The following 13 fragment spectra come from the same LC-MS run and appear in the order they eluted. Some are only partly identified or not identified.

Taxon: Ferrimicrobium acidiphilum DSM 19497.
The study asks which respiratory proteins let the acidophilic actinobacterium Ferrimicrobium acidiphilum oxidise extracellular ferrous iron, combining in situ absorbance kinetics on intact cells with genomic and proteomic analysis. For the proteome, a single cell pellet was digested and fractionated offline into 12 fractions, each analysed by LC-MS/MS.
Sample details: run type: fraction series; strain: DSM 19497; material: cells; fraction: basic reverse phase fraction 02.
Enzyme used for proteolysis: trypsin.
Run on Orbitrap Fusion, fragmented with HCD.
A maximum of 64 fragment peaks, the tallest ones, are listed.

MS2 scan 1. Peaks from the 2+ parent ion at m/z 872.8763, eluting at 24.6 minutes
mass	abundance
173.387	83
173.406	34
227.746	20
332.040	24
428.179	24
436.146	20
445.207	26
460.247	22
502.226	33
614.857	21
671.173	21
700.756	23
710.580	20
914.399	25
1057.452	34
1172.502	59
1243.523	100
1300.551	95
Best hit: TLIC(+57.02)SHSEEDAGPTNN
Confidence in the match: 90%
Other contenders: n/a
Calculated monoisotopic mass: 1743.7370 Da
Error: +0.6 ppm
Backbone bonds with an ion: 4 of 15
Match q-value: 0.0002
Neutral mass: 1743.738 Da
Ions assigned:
445.207 → y4
502.226 → y5
1057.452 → b9
1172.502 → b10
1243.523 → b11
1300.551 → b12
428.179 → y4-NH3
700.756 → y13-NH3^2+

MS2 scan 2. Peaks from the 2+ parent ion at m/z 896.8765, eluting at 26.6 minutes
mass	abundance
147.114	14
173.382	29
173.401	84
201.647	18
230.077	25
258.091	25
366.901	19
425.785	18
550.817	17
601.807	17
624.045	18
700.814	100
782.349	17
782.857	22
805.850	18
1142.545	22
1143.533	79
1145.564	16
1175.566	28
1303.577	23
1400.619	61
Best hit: DNYPC(+57.02)PEADGSSPQ(+0.98)VR
Confidence in the match: 75%
Other contenders: n/a
Neutral mass: 1791.738 Da
Ions assigned:
1143.533 → y11
1303.577 → y12
1400.619 → y13
700.814 → y13^2+
782.349 → y14^2+
230.077 → b2
258.091 → internal-PC(+57.02)
782.857 → y14^2+ iso1

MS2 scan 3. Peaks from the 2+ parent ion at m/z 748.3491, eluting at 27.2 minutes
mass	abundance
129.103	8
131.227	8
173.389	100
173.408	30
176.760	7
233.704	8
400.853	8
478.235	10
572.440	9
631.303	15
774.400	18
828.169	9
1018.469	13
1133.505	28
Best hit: SFKDN(+0.98)EGVDLGADK
Confidence in the match: 85%
Other contenders: n/a
Calculated monoisotopic mass: 1494.6838 Da
Error: -0.1 ppm
Backbone bonds with an ion: 4 of 13
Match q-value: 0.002
Neutral mass: 1494.684 Da
Ions assigned:
774.400 → y8
1018.469 → y10
1133.505 → y11
631.303 → y12^2+
478.235 → b4
129.103 → y1-H2O

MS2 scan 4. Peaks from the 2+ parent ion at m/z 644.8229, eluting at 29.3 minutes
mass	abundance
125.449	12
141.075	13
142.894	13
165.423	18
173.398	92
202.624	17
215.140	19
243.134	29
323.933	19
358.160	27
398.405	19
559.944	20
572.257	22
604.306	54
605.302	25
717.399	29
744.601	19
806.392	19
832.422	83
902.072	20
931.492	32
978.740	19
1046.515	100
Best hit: LEDVDIATEGAR
Confidence in the match: 90%
Other contenders: n/a
Calculated monoisotopic mass: 1287.6307 Da
Error: +0.5 ppm
Backbone bonds with an ion: 5 of 11
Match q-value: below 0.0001
Neutral mass: 1287.631 Da
Ions assigned:
604.306 → y6
717.399 → y7
832.422 → y8
931.492 → y9
1046.515 → y10
243.134 → b2
358.160 → b3
572.257 → b5
215.140 → a2

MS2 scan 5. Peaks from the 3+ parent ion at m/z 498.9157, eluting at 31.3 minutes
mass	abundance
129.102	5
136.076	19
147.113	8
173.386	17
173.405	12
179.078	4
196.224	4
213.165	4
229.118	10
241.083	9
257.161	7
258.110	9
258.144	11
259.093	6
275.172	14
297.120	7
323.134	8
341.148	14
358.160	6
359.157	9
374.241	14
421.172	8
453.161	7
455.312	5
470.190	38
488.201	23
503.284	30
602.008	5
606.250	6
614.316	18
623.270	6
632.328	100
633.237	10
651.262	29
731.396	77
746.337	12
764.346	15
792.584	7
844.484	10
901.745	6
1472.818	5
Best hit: ETQQ(+0.98)YLVEEVQK
Confidence in the match: 98%
Other contenders: n/a
Calculated monoisotopic mass: 1493.7250 Da
Error: +0.2 ppm
Backbone bonds with an ion: 9 of 11
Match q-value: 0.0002
Neutral mass: 1493.725 Da
Ions assigned:
147.113 → y1
275.172 → y2
374.241 → y3
503.284 → y4
632.328 → y5
731.396 → y6
844.484 → y7
359.157 → b3
488.201 → b4
651.262 → b5
764.346 → b6
129.102 → y1-H2O
257.161 → y2-H2O
258.144 → y2-NH3
614.316 → y5-H2O
341.148 → b3-H2O
470.190 → b4-H2O
746.337 → b6-H2O
623.270 → a5
229.118 → internal-VE
241.083 → internal-EE-H2O
258.110 → internal-QQ(+0.98)
259.093 → internal-EE
358.160 → internal-VEE
421.172 → internal-QQ(+0.98)Y
136.076 → imm Y

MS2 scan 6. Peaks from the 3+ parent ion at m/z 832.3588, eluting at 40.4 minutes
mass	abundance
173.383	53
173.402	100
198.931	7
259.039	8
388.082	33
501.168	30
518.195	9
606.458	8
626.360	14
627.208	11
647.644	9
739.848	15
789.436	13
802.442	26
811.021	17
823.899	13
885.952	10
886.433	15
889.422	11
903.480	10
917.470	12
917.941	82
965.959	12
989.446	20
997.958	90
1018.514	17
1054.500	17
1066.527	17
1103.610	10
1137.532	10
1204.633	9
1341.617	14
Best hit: C(+39.99)DELC(+57.02)GIWHGAM(+15.99)YNYGHVVSK
Confidence in the match: 75%
Other contenders: n/a
Neutral mass: 2494.055 Da
Ions assigned:
626.360 → y6
789.436 → y7
903.480 → y8
1066.527 → y9
1341.617 → y12
739.848 → y13^2+
889.422 → y15^2+
917.941 → y16^2+
997.958 → y17^2+
1054.500 → y18^2+
259.039 → b2
388.082 → b3
501.168 → b4
886.433 → y8-NH3
965.959 → y17-CH4SO^2+
989.446 → y17-NH3^2+
518.195 → internal-DELC(+57.02)

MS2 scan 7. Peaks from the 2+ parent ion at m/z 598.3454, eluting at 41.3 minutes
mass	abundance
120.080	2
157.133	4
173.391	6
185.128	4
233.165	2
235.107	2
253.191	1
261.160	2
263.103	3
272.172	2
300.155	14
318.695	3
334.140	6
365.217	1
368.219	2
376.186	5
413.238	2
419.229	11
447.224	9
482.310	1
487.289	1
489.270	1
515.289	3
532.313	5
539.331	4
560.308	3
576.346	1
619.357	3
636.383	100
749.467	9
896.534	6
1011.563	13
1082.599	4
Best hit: LADFLPGPLPR
Confidence in the match: 99%
Other contenders: n/a
Calculated monoisotopic mass: 1194.6761 Da
Error: +0.1 ppm
Backbone bonds with an ion: 8 of 10
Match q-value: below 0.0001
Neutral mass: 1194.676 Da
Ions assigned:
272.172 → y2
482.310 → y4
539.331 → y5
636.383 → y6
318.695 → y6^2+
749.467 → y7
896.534 → y8
1011.563 → y9
1082.599 → y10
185.128 → b2
300.155 → b3
447.224 → b4
560.308 → b5
619.357 → y6-NH3
157.133 → a2
419.229 → a4
532.313 → a5
233.165 → internal-FL-CO
235.107 → internal-DF-CO
261.160 → internal-FL
263.103 → internal-DF
334.140 → internal-ADF
365.217 → internal-LPGP
376.186 → internal-DFL
120.080 → imm F

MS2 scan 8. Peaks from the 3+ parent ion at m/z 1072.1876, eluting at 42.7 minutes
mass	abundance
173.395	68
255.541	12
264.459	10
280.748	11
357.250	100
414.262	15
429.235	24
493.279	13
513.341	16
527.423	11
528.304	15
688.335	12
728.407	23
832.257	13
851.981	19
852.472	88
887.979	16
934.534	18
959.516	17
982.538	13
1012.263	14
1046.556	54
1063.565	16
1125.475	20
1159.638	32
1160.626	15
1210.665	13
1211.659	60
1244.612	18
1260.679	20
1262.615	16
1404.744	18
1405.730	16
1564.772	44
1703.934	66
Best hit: LVSEVLSSN(+0.98)GSTSMASVC(+57.02)GSTLSLM(+15.99)DAGVPIK
Confidence in the match: 90%
Other contenders: n/a
Calculated monoisotopic mass: 3213.5455 Da
Error: -1.4 ppm
Backbone bonds with an ion: 11 of 31
Neutral mass: 3213.541 Da
Ions assigned:
357.250 → y3
513.341 → y5
959.516 → y9
1046.556 → y10
1159.638 → y11
1260.679 → y12
1404.744 → y14
1564.772 → y15
429.235 → b4
528.304 → b5
1262.615 → b13
1244.612 → b13-H2O

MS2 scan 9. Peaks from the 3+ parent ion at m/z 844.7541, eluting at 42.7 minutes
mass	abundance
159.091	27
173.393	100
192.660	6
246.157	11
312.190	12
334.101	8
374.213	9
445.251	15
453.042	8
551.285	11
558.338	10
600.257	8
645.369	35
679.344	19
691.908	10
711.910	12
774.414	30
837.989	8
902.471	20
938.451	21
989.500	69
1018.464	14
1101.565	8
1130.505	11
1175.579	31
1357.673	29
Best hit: PITLGYLDGNGANAWSQESLAQAR
Confidence in the match: 90%
Other contenders: n/a
Calculated monoisotopic mass: 2531.2405 Da
Error: +0.0 ppm
Backbone bonds with an ion: 11 of 23
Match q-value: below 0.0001
Neutral mass: 2531.240 Da
Ions assigned:
246.157 → y2
374.213 → y3
445.251 → y4
558.338 → y5
774.414 → y7
902.471 → y8
989.500 → y9
1175.579 → y10
312.190 → b3
645.369 → b6
1101.565 → b11
1357.673 → b14
159.091 → imm W

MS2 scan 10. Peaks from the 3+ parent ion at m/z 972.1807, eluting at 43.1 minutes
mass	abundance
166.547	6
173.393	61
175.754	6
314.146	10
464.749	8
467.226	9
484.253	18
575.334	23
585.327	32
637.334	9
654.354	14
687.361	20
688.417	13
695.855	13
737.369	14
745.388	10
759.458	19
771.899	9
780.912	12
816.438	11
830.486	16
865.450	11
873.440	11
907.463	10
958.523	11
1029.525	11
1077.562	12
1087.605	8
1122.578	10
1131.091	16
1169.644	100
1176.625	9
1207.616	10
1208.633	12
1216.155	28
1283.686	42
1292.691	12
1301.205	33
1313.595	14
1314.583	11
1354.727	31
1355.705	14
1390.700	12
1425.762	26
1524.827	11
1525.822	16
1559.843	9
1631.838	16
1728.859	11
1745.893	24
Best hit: NAQGIGISN(+0.98)GGHALVVAANPNQAAITLWR
Confidence in the match: 75%
Other contenders: n/a
Neutral mass: 2913.520 Da
Ions assigned:
575.334 → y4
688.417 → y5
759.458 → y6
830.486 → y7
1169.644 → y10
585.327 → y10^2+
1283.686 → y11
1354.727 → y12
1425.762 → y13
1524.827 → y14
1131.091 → y22^2+
1216.155 → y24^2+
1301.205 → y26^2+
314.146 → b3
484.253 → b5
654.354 → b7
1390.700 → b15
695.855 → b15^2+
745.388 → b16^2+
780.912 → b17^2+
1631.838 → b18
816.438 → b18^2+
1745.893 → b19
873.440 → b19^2+
1122.578 → y22-NH3^2+
1207.616 → y24-NH3^2+
1292.691 → y26-NH3^2+
467.226 → b5-NH3
637.334 → b7-NH3
771.899 → b17-H2O^2+
1728.859 → b19-NH3
1525.822 → y14 iso1

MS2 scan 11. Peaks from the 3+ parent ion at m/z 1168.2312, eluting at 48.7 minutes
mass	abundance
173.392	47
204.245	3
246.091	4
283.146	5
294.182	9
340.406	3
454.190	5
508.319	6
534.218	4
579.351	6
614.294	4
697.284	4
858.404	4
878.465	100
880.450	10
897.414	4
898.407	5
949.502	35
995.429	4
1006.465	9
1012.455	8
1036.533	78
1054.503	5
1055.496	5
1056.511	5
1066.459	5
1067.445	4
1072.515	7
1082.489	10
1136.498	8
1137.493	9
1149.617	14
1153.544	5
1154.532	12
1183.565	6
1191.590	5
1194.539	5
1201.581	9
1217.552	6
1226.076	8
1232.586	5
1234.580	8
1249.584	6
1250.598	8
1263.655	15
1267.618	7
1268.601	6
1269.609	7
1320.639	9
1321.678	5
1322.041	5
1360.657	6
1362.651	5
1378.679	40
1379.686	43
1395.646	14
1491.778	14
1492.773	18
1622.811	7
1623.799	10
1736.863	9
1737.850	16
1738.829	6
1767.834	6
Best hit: YFSNANSLN(+0.98)AALQSGQVNMIDNLSAPSDATLFK
Confidence in the match: 60%
Other contenders: YFSNAN(+0.98)SLNAALQSGQVNMIDNLSAPSDATLFK 15%; YFSN(+0.98)ANSLNAALQSGQVNMIDNLSAPSDATLFK 15%
Neutral mass: 3501.672 Da
Ions assigned (first sequence):
294.182 → y2
508.319 → y4
579.351 → y5
878.465 → y8
949.502 → y9
1036.533 → y10
1149.617 → y11
1263.655 → y12
1378.679 → y13
1491.778 → y14
1622.811 → y15
1736.863 → y16
697.284 → b6
897.414 → b8
1012.455 → b9
1154.532 → b11
1267.618 → b12
1395.646 → b13
1360.657 → y13-H2O
995.429 → b9-NH3
1066.459 → b10-NH3
1136.498 → b11-H2O
1137.493 → b11-NH3
1249.584 → b12-H2O
283.146 → a2
246.091 → internal-NM
1250.598 → b12-H2O iso1
1379.686 → y13 iso1
1492.773 → y14 iso1

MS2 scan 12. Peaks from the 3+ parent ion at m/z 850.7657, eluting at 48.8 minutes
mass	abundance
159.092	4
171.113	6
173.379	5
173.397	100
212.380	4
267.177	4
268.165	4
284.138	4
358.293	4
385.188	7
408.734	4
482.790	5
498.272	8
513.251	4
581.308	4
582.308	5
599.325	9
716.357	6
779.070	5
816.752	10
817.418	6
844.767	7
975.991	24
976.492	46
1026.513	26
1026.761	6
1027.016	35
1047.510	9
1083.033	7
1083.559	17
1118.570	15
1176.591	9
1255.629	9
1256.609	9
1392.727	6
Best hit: TPWLTPDIADAIHASFEANPNLR selected as M+1
Confidence in the match: 90%
Other contenders: n/a
Calculated monoisotopic mass: 2548.2710 Da
Backbone bonds with an ion: 7 of 22
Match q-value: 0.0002
Neutral mass: 2549.275 Da (M+1 peak)
Ions assigned:
1047.510 → y9
1118.570 → y10
1255.629 → y11
975.991 → y18^2+
1026.513 → y19^2+
1083.033 → y20^2+
816.752 → y22^3+
385.188 → b3
498.272 → b4
599.325 → b5
716.357 → b13^2+
581.308 → b5-H2O
171.113 → a2
844.767 → p-NH3^3+
159.092 → imm W
582.308 → b5-H2O iso1
976.492 → y18^2+ iso1
1027.016 → y19^2+ iso1

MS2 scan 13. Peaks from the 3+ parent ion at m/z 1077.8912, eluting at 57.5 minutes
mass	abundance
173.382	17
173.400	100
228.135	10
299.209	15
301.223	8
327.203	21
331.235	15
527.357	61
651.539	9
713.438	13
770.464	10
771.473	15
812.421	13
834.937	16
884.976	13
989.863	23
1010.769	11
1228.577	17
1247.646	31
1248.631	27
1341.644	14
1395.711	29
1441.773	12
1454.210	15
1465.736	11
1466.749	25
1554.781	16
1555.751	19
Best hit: VAGVPGTTEVLQSADEIVAFGEQYGWPVAIK
Confidence in the match: 90%
Other contenders: n/a
Calculated monoisotopic mass: 3230.6499 Da
Error: +0.6 ppm
Backbone bonds with an ion: 10 of 30
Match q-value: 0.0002
Neutral mass: 3230.652 Da
Ions assigned:
331.235 → y3
527.357 → y5
713.438 → y6
770.464 → y7
1247.646 → y11
1465.736 → y13
228.135 → b3
327.203 → b4
812.421 → b9
1554.781 → b16
1395.711 → y26-H2O^2+
299.209 → a4